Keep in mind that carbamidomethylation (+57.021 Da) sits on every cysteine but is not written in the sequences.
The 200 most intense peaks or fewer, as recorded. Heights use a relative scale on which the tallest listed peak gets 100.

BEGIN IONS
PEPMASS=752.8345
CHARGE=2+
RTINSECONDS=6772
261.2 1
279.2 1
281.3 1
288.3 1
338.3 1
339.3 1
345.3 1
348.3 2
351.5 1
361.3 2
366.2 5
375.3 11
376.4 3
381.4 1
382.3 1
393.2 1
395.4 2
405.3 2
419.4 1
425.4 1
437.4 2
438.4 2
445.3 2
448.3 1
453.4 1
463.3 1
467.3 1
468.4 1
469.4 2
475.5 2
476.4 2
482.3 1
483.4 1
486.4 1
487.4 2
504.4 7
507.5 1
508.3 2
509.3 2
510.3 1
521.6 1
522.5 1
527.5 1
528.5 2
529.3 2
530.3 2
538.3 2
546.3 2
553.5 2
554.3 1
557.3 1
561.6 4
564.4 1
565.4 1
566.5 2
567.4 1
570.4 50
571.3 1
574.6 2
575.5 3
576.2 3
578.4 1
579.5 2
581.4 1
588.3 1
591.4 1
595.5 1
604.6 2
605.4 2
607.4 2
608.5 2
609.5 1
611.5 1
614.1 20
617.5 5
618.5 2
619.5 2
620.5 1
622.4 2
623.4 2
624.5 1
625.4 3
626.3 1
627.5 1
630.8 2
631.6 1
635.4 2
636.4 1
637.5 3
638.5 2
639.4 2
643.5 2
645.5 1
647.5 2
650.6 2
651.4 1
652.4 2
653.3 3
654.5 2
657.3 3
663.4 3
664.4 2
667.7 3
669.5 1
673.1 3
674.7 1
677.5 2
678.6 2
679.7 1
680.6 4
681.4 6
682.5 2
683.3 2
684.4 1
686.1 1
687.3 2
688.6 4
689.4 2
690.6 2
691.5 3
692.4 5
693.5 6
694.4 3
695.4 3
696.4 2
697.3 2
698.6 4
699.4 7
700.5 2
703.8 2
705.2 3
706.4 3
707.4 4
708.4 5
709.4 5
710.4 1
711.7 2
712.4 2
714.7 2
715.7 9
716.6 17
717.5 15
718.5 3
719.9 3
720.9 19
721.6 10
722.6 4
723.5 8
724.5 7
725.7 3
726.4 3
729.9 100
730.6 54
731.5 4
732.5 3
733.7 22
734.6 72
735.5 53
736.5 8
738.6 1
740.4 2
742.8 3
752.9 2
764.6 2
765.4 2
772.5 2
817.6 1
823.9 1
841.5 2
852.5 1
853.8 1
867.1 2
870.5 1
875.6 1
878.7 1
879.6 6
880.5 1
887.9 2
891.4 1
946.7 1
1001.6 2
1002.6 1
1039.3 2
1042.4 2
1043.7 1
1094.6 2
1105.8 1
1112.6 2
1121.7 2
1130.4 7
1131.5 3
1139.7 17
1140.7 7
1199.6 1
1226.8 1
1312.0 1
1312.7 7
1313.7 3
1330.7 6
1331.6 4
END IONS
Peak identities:
| m/z | ion |
|---|---|
| 375.3 | y3 +SIR |
| 504.4 | y4 +E |
| 617.5 | y5 +L |
| 879.6 | y7 +DM(+15.99) |
| 1139.7 | y9 +PY |
| 570.4 | y9++ |
| 614.1 | y10++ +S |
| 366.2 | b3 +(+27.99)-SYS |
| 1001.6 | b8 |
| 1130.4 | b9 +E |
| 1330.7 | b11 +SI |
| 723.5 | b6-H2O |
| 1112.6 | b9-H2O |
| 1312.7 | b11-H2O |
| 376.4 | y3 13C |
| 618.5 | y5 13C |
| 880.5 | y7 13C |
| 1002.6 | b8 13C |
| 1131.5 | b9 13C |
| 1140.7 | y9 13C |
| 1313.7 | b11-H2O 13C |
| 1331.6 | b11 13C |
Interpretation: (+27.99)-SYSPYDM(+15.99)LESIR
Estimated probability: 60%
Other possibilities: S(+27.99)YSPYDM(+15.99)LESIR (25%); other (15%)
Positional isomers that this scan does not fully resolve.

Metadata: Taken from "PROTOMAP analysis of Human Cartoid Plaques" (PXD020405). The sample is from Homo sapiens. Conditions of this sample: material: carotid atherosclerotic plaque tissue; clinical group: carotid atherosclerosis; method: SDS-PAGE in-gel tryptic digest, label-free LC-MS/MS; fraction: gel band 15. Digestion was done with trypsin. The fragmentation method was CID. Fragment tolerance: 0.5 m/z.